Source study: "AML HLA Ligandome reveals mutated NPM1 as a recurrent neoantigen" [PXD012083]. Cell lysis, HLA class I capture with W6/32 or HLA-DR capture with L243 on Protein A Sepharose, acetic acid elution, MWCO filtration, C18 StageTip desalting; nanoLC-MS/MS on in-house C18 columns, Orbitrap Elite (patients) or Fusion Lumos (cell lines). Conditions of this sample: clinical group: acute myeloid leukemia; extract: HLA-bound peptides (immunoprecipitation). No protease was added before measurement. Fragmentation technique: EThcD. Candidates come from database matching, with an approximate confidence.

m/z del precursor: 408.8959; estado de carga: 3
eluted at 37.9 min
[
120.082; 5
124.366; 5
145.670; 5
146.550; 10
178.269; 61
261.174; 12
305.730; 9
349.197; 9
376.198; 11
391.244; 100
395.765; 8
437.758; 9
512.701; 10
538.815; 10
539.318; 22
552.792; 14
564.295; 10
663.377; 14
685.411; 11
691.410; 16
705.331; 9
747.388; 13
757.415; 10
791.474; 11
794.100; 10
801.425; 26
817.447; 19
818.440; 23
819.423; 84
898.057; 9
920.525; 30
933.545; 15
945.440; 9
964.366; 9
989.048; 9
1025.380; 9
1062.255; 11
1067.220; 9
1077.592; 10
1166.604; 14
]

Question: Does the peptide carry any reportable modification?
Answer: No modification to report.

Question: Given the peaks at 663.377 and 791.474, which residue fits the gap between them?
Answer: For a gap of 128.097, the match is lysine (K), with residue mass 128.095.

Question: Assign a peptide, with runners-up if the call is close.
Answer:
1) FEQIKKERF, probability 0.98

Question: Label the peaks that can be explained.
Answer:
  920.525 c7
  691.410 z5
  933.545 z7+H
  663.377 c5
  791.474 c6
  538.815 c8++
  1077.592 y8
  757.415 b6-NH3
  120.082 immonium F

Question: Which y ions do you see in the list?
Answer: y8.

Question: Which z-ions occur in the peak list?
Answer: z5.

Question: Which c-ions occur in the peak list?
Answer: c5, c6, c7 and c8.

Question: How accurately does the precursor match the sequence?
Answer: Compared with the calculated m/z (408.8960), the error amounts to -0.3 ppm.